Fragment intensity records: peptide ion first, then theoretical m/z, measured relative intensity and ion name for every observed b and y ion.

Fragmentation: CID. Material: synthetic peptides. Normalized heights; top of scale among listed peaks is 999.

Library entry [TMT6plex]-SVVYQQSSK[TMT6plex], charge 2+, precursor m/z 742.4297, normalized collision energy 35
317.20	220	b1
376.28	170	y1
416.27	460	b2
463.31	170	y2
485.26	30	y6 2+
515.34	609	b3
534.80	40	y7 2+
550.34	430	y3
678.40	889	b4
806.46	709	b5
934.52	260	b6
969.52	999	y6
1021.55	120	b7
1068.59	509	y7
1108.58	80	b8
1167.66	180	y8

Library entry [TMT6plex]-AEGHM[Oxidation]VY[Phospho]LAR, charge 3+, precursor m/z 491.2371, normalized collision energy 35
175.12	80	y1
246.16	80	y2
301.21	170	b1
301.64	80	y4 2+
312.67	999	b4 2+
351.17	130	y5 2+
359.24	160	y3
386.19	609	b5 2+
424.69	360	y6 2+
430.25	500	b2
435.72	260	b6 2+
487.27	30	b3
521.73	350	y8 2+
557.24	190	b7 2+
586.25	20	y9 2+
602.27	519	y4
613.78	160	b8 2+
624.33	529	b4
649.30	70	b9 2+
701.34	739	y5
771.37	60	b5
848.37	210	y6

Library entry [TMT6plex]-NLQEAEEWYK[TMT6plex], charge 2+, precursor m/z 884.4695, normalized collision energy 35
344.21	539	b1
376.28	969	y1
457.30	430	b2
492.26	40	y5 2+
527.77	170	y6 2+
539.34	569	y2
585.36	809	b3
592.30	110	y7 2+
656.32	130	y8 2+
712.87	220	y9 2+
714.40	979	b4
725.42	959	y3
785.44	599	b5
854.46	999	y4
914.48	549	b6
983.50	380	y5
1043.52	809	b7
1054.54	699	y6
1183.58	420	y7
1229.60	460	b8
1311.64	230	y8
1392.66	360	b9
1424.73	220	y9

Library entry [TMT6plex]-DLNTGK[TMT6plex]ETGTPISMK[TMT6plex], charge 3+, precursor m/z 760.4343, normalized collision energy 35
345.20	220	b1
376.28	140	y1
402.75	10	y5 2+
458.28	50	b2
507.32	90	y2
544.33	130	b6 2+
572.32	80	b3
594.35	250	y3
596.83	10	y9 2+
608.85	200	b7 2+
659.37	150	b8 2+
673.37	60	b4
687.89	210	b9 2+
707.43	150	y4
730.39	150	b5
738.41	789	b10 2+
775.45	50	y10 2+
786.94	50	b11 2+
804.49	669	y5
843.48	180	b12 2+
854.49	80	y12 2+
886.99	30	b13 2+
905.53	60	y6
911.51	150	y13 2+
952.51	70	b14 2+
962.55	180	y7
968.05	170	y14 2+
1063.60	999	y8
1192.64	30	y9
1216.69	10	b7
1374.76	10	b9
1475.81	30	b10

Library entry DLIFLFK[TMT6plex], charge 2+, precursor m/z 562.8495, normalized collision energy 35
229.12	40	b2
342.20	170	b3
376.28	839	y1
448.79	180	y5 2+
489.27	280	b4
505.34	70	y6 2+
523.34	999	y2
602.35	609	b5
636.43	400	y3
749.42	350	b6
783.50	290	y4
896.58	70	y5

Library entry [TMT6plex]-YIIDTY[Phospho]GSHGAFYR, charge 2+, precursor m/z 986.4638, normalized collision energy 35
338.18	40	y2
393.23	310	b1
447.71	60	y8 2+
485.25	100	y3
506.32	410	b2
556.29	70	y4
569.23	10	y9 2+
613.31	180	y5
619.40	360	b3
677.27	20	y11 2+
680.31	50	b9 2+
708.82	40	b10 2+
733.81	80	y12 2+
734.43	999	b4
744.34	60	b11 2+
750.37	170	y6
790.35	40	y13 2+
817.88	110	b12 2+
835.48	120	b5
837.40	90	y7
894.42	160	y8
899.41	180	b13 2+
1078.51	60	b6
1135.53	50	b7
1137.45	100	y9
1222.56	30	b8
1238.50	749	y10
1353.53	390	y11
1359.62	40	b9
1416.64	40	b10
1466.61	320	y12
1487.68	60	b11
1579.69	170	y13
1634.75	30	b12
1797.81	60	b13

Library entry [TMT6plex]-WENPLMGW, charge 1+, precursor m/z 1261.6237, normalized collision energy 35
393.16	10	y3
416.25	100	b1
545.29	220	b2
603.30	50	y5
659.34	539	b3
717.34	10	y6
756.39	190	b4
869.47	789	b5
1000.51	999	b6
1057.53	719	b7

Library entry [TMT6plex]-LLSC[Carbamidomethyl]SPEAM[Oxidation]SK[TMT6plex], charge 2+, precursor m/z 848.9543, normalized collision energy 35
343.25	999	b1
456.34	999	b2
543.37	500	b3
703.40	500	b4
790.43	999	b5
907.48	999	y6
1016.53	999	b7
1241.57	999	y9
1354.65	500	y10

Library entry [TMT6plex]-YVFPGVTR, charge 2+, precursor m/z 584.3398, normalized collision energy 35
175.12	120	y1
216.63	30	y4 2+
276.17	30	y2
338.69	10	y6 2+
375.24	20	y3
388.23	10	y7 2+
393.23	579	b1
432.26	50	y4
492.30	699	b2
529.31	430	y5
639.37	999	b3
676.38	569	y6
736.42	20	b4
775.45	869	y7
793.44	500	b5
892.51	609	b6
993.56	330	b7

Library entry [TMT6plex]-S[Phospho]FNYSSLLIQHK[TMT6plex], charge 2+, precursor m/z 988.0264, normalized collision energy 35
376.28	420	y1
397.17	50	b1
490.83	20	y6 2+
513.33	350	y2
544.24	30	b2
577.86	60	y8 2+
641.39	340	y3
658.28	100	b3
659.39	40	y9 2+
716.41	70	y10 2+
754.48	350	y4
789.95	20	y11 2+
800.39	999	b11 2+
821.34	180	b4
867.56	330	y5
908.38	120	b5
980.65	50	y6
1067.68	210	y7
1108.49	30	b7
1154.71	260	y8
1221.58	160	b8
1317.77	170	y9
1334.66	260	b9
1431.82	90	y10
1462.72	90	b10
1578.88	120	y11
1599.78	90	b11

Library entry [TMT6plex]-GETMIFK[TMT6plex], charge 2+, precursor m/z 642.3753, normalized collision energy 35
287.19	130	b1
376.28	549	y1
416.23	619	b2
434.76	30	y5 2+
499.28	50	y6 2+
517.28	400	b3
523.34	999	y2
636.43	170	y3
648.32	559	b4
761.41	799	b5
767.47	400	y4
868.52	699	y5
908.47	400	b6
997.56	110	y6

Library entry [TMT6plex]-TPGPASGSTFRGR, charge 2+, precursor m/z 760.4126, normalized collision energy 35
232.14	29	y2
331.22	536	b1
388.24	14	y3
428.27	14	b2
485.29	58	b3
518.27	43	y10 2+
535.31	29	y4
546.78	43	y11 2+
595.31	999	y12 2+
636.36	72	y5
644.85	159	b11 2+
653.38	101	b5
673.36	594	b12 2+
723.39	87	y6
740.41	87	b6
780.41	29	y7
797.44	43	b7
867.44	43	y8
884.47	58	b8
938.48	14	y9
985.52	43	b9
1035.53	58	y10
1092.55	29	y11
1132.58	29	b10
1189.61	478	y12
1288.68	72	b11
1345.71	87	b12

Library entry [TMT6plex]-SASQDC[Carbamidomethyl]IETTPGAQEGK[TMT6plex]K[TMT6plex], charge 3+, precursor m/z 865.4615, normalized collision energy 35
317.20	40	b1
376.28	80	y1
388.24	70	b2
395.78	150	y3 2+
460.30	50	y4 2+
475.27	60	b3
524.33	90	y5 2+
559.85	100	y6 2+
588.36	50	y7 2+
603.33	70	b4
636.89	999	y8 2+
687.41	260	y9 2+
718.36	480	b5
733.53	20	y2
737.94	220	y10 2+
790.56	170	y3
802.46	130	y11 2+
859.00	40	y12 2+
878.39	230	b6
919.60	120	y4
939.01	450	y13 2+
991.47	170	b7
996.53	80	y14 2+
1047.66	60	y5
1060.56	40	y15 2+
1104.07	120	y16 2+
1110.05	130	b17 2+
1118.69	70	y6
1120.51	250	b8
1139.59	110	y17 2+
1175.71	80	y7
1221.56	260	b9
1272.77	629	y8
1322.61	180	b10
1373.82	50	y9
1474.86	40	y10
1547.72	10	b13
1603.91	20	y11
1675.78	20	b14
1804.82	30	b15